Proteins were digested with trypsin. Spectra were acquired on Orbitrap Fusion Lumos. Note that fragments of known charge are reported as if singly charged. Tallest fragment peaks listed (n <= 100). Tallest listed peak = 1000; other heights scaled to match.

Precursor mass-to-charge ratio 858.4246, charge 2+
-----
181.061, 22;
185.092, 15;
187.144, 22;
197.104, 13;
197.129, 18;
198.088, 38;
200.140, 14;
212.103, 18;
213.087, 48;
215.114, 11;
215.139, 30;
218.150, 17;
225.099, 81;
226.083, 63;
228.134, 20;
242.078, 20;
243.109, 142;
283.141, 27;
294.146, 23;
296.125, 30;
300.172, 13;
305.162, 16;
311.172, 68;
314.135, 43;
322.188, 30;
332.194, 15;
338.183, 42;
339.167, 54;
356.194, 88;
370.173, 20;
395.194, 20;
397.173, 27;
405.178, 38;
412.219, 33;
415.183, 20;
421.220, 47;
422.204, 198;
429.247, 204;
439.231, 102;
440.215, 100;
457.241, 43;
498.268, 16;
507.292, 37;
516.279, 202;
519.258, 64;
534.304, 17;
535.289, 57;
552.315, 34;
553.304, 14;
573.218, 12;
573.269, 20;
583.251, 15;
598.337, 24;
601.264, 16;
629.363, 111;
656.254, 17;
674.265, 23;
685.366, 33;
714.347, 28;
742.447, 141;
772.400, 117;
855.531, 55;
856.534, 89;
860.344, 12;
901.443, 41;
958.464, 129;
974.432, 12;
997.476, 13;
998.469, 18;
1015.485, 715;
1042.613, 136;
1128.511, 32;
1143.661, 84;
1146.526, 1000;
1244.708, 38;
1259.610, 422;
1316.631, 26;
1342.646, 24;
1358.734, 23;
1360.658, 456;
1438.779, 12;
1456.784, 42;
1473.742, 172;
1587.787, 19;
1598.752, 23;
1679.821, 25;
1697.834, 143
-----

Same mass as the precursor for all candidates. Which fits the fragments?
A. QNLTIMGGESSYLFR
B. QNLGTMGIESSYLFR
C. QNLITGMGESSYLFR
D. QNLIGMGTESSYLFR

Choice A, QNLTIMGGESSYLFR. A count of matched b and y ions gives 15 for A, 10 for B, 12 for C and 11 for D.

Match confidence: confident, 99%
Annotated peaks: int. LT-28 at 187.14, int. LT-18 at 197.13, int. NL-28 at 200.14, a2 at 215.11, int. LT at 215.14, b2-18 at 225.10, b2-17 at 226.08, int. NL at 228.13, b2 at 243.11, y2-17 at 305.16, y2 at 322.19, b3-18 at 338.18, b3-17 at 339.17, b3 at 356.19, a4 at 429.25, b4-18 at 439.23, b4-17 at 440.22, b4 at 457.24, b5-18 at 552.32, b5-17 at 553.30, y4 at 598.34, y5 at 685.37, y6 at 772.40, y7 at 901.44, y8 at 958.46, y9-18 at 997.48, y9 at 1015.49, y10-18 at 1128.51, y10 at 1146.53, y11 at 1259.61, y12-18 at 1342.65, y12 at 1360.66, y13 at 1473.74, y14 at 1587.79